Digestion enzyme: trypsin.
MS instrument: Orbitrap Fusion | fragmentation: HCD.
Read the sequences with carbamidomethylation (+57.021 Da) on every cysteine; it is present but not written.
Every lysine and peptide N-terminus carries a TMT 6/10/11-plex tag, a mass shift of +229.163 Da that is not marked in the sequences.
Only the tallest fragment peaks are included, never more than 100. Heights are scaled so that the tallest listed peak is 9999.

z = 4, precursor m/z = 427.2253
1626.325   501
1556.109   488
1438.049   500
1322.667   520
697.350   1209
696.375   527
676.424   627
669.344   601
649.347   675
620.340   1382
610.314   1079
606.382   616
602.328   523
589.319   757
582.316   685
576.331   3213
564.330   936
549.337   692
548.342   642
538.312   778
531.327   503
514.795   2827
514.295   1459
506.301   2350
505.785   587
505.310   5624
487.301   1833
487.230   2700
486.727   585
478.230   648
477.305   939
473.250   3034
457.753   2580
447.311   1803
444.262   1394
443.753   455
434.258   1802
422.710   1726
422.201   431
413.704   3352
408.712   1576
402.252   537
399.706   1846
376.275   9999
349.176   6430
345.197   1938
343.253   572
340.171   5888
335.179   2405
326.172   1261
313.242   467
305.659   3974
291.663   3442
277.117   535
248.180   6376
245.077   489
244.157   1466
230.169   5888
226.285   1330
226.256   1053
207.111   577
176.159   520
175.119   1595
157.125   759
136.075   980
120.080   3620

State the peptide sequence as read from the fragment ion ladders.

The precursor, m/z 427.2253 with charge state 4+, has neutral mass 1704.872 Da.

We read the y series from the C-terminus, starting from water plus a proton (19.018):
y1 376.275: +357.257 = K(+229.16)
y2 505.310: +129.035 = E
y3 620.340: +115.030 = D
Gap between the last y ion and the whole peptide (MH+): 1085.54 = an open gap

b ions, from the N-terminus, starting at a proton (1.007):
b1 345.197: +344.190 = D with the terminal +229.16
b2 473.250: +128.053 = Q
b3 610.314: +137.064 = H
b4 697.350: +87.036 = S

Across the two ladders, b 697.350 to the complement of y 620.340: 389.20 = an open gap

So far the sequence reads DQHS(389.20 Da)DEK, with masses in place of the unread parts.

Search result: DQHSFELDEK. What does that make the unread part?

FEL accounts for the 389.20 gap (calc. 389.195).
Peptide mass: 1704.872 Da (calculated).

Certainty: confident, 99%
Peak assignments: 120.080 (F immonium), 230.169 (cleaved tag), 244.157 (y2-18(2+)), 245.077 (DE internal), 277.117 (FE internal), 305.659 (b3(2+)), 340.171 (b4-18(2+)), 345.197 (b1), 349.176 (b4(2+)), 376.275 (y1), 413.704 (b5-18(2+)), 422.710 (b5(2+)), 473.250 (b2), 478.230 (b6-18(2+)), 487.230 (b6(2+)), 487.301 (y2-18), 505.310 (y2), 582.316 (a3), 602.328 (y3-18), 610.314 (b3), 620.340 (y3), 697.350 (b4)